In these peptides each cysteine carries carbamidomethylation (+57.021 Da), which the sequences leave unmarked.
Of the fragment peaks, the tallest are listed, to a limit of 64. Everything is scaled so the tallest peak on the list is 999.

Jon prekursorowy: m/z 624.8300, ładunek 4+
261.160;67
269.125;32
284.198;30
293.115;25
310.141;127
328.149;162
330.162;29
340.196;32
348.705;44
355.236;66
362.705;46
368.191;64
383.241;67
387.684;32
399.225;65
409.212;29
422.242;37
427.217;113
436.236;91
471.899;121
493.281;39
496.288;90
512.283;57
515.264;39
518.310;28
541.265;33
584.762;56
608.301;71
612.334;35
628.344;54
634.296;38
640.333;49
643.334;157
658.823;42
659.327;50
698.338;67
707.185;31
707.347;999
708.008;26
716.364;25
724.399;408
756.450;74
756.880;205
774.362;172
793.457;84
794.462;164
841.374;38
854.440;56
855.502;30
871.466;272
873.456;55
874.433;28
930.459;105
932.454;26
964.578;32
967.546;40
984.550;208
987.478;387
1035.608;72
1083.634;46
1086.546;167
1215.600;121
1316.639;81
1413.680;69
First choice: DLKPGNVFLVPTEVGGVMMEHVK [0.99]
Modifications: none
Monoisotopic mass: 2495.2916 Da
Precursor mass error: -0.3 ppm
Share of listed intensity explained: 78%
Organism: Myxococcus xanthus
Order not shown by the fragments: D1-V7, G16-V17, H21-K23
Matched peaks: 261.160 internal FL | 269.125 internal PGN | 310.141 internal PTE-H2O | 328.149 internal PTE | 362.705 b7++ | 368.191 internal PGNV | 383.241 y3 | 387.684 y6++ | 427.217 internal VPTE | 436.236 b8++ | 471.899 y13+++ | 493.281 b5-H2O | 512.283 y4 | 515.264 internal PGNVF | 541.265 internal PTEVGG | 608.301 y11++ | 628.344 internal PGNVFL | 643.334 y5 | 658.823 y12++ | 659.327 y12++ M+1 | 698.338 y13-H2O++ | 707.347 y13++ | 724.399 b7 | 756.880 y14++ | 774.362 y6 | 854.440 b8-NH3 | 871.466 b8 | 930.459 y8 | 984.550 b9 | 987.478 y9 | 1083.634 b10 | 1086.546 y10 | 1215.600 y11 | 1316.639 y12 | 1413.680 y13

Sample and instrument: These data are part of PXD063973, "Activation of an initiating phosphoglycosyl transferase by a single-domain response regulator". Sample source (organism): Myxococcus xanthus DK 1622. Peptides were produced with trypsin as the protease. MS instrument: Orbitrap Exploris 480 | fragmentation: HCD.